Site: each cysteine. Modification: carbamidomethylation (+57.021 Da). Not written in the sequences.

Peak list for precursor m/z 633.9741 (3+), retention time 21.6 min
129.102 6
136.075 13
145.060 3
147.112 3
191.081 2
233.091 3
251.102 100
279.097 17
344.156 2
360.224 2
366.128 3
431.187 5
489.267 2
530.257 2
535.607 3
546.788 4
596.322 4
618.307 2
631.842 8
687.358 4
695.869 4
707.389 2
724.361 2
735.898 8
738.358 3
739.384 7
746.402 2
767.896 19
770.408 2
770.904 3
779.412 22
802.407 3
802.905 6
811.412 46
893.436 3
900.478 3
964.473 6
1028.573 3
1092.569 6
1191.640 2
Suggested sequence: DYSGSQAVKAM(ox)KEENVK
Probability: 99%
Also possible: -
Mods: oxidation on M11 | Mass error: -2.1 ppm | Bond coverage: 14 of 16 | Protein: Carbamoyl-phosphate synthase [ammonia], mitochondrial (CPS1, P31327) | Residues: 442-458 | Organism: Homo sapiens | Measured neutral mass: 1898.900 Da
Fragment annotation: y1-H2O (129.102) | immonium Y (136.075) | internal SG (145.060) | y1 (147.112) | a2 (251.102) | b2 (279.097) | internal GSQA (344.156) | y3 (360.224) | b3 (366.128) | y4 (489.267) | y9^2+ (546.788) | y10^2+ (596.322) | y5 (618.307) | y11^2+ (631.842) | y12-NH3^2+ (687.358) | y12^2+ (695.869) | y13-CH4SO^2+ (707.389) | y14-CH4SO^2+ (735.898) | y13^2+ (739.384) | y6 (746.402) | y14^2+ (767.896) | y15-CH4SO^2+ (779.412) | y15-H2O^2+ (802.407) | y15-NH3^2+ (802.905) | y15^2+ (811.412) | y7 (893.436) | y8-CH4SO (900.478) | y8 (964.473) | y9-CH4SO (1028.573) | y9 (1092.569) | y10 (1191.640)

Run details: Source species: Homo sapiens. Spectra were acquired by HCD fragmentation.